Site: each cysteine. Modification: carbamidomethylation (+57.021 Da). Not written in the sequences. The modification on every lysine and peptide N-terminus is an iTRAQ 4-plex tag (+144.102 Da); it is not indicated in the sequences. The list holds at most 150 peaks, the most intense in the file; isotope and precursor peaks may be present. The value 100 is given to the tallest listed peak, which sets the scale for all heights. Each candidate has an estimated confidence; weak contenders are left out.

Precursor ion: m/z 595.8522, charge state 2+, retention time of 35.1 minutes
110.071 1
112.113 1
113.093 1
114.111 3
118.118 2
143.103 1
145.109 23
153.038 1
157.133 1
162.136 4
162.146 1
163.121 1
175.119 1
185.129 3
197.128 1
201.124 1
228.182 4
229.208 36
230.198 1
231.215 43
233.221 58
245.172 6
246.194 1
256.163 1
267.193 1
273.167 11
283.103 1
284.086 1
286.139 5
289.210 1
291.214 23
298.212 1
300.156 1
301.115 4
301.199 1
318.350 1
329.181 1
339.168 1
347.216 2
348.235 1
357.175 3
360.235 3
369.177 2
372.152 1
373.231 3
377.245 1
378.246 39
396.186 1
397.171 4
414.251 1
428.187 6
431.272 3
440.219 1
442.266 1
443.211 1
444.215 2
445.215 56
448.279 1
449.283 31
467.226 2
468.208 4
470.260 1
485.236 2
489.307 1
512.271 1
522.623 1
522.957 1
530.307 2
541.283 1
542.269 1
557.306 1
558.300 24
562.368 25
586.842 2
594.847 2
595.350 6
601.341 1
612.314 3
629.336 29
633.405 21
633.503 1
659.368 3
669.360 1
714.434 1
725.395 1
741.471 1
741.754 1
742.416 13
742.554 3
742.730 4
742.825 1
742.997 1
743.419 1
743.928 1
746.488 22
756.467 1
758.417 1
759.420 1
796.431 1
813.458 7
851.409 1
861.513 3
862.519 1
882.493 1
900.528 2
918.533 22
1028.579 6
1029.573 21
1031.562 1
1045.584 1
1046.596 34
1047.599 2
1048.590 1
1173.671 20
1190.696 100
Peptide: QGDLALASK 0.99
Mass error: -1.0 ppm
Share of listed intensity explained: 62%
Bond coverage: 8 of 8
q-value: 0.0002
Protein match: Chaperone protein ClpB (clpB, A0AB74EGG2)
Residues: 492-500
Assigned peaks: 114.111 (tag reporter); 145.109 (intact tag); 157.133 (internal LA-CO); 185.129 (internal LA); 245.172 (a1); 256.163 (internal ALA); 273.167 (b1); 286.139 (internal GDL); 291.214 (y1); 298.212 (internal LAL); 300.156 (internal DLA); 357.175 (internal GDLA); 360.235 (y2-H2O); 378.246 (y2); 428.187 (b3-NH3); 431.272 (y3-H2O); 445.215 (b3); 449.283 (y3); 530.307 (a4); 558.300 (b4); 562.368 (y4); 586.842 (parent-H2O++); 601.341 (a5); 612.314 (b5-NH3); 629.336 (b5); 633.405 (y5); 725.395 (b6-NH3); 742.416 (b6); 746.488 (y6); 796.431 (b7-NH3); 813.458 (b7); 861.513 (y7); 862.519 (y7 M+1); 900.528 (y8-H2O); 918.533 (y8); 1190.696 (parent)

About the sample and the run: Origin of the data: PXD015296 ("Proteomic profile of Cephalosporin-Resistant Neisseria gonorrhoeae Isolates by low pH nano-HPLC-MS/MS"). Derived from Neisseria gonorrhoeae. The sample: material: cells; medium: GC agar; time: 20 h growth; extract: whole-cell lysate, tryptic peptides; itraq channels: reference strain ATCC 49226 (114) and three cephalosporin-resistant clinical isolates (115, 116, 117). Digestion protease: trypsin. The data come from Q Exactive.